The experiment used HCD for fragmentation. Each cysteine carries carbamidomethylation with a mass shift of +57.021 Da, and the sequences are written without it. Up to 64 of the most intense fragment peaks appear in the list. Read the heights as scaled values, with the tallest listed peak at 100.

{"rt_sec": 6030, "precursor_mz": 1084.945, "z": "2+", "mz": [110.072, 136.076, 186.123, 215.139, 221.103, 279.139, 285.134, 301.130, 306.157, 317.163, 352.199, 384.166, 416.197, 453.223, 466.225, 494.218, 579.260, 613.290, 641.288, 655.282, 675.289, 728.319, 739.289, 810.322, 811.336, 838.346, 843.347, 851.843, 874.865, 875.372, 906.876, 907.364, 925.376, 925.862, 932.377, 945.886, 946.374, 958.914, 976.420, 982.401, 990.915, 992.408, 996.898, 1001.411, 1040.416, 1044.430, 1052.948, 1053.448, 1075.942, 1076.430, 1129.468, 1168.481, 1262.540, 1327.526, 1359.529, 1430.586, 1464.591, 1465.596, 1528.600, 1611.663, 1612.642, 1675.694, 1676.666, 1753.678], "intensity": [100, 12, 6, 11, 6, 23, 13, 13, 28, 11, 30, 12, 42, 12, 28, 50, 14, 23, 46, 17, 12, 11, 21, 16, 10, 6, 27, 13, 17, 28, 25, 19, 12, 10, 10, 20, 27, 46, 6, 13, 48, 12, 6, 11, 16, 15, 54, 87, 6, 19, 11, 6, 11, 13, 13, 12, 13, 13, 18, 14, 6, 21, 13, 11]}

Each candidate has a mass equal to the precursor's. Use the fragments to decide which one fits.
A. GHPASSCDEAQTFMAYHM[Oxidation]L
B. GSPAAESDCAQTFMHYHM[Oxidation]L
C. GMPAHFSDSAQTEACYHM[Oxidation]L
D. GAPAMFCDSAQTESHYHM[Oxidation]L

The answer is C, GMPAHFSDSAQTEACYHM[Oxidation]L.

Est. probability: 0.99
Annotated peaks: 110.072: immonium H; 1053.448: precursor-CH4SO(2+) isotope; 1052.948: precursor-CH4SO(2+); 494.218: b5; 990.915: y17(2+); 641.288: b6; 958.914: y17-CH4SO(2+); 416.197: y3; 352.199: y3-CH4SO; 306.157: int PAH; 466.225: a5; 875.372: y7-CH4SO; 843.347: b8; 906.876: y15(2+); 613.290: a6; 279.139: y2; 1675.694: y14; 739.289: y5; 945.886: b17(2+); 1076.430: precursor-NH3(2+); 1528.600: y13; 655.282: int PAHFSD; 874.865: y15-CH4SO(2+); 1040.416: y8; 810.322: y6; 579.260: y4; 982.401: y17-NH3(2+); 285.134: int HF; 301.130: int YH; 1430.586: b14; 675.289: y5-CH4SO; 136.076: immonium Y; 453.223: int PAHF; 1262.540: y11-CH4SO; 728.319: b7; 1753.678: b16; 1129.468: b11; 1001.411: b10; 215.139: y2-CH4SO; 1168.481: y9; 838.346: y14(2+); 1075.942: precursor-H2O(2+); 976.420: y8-CH4SO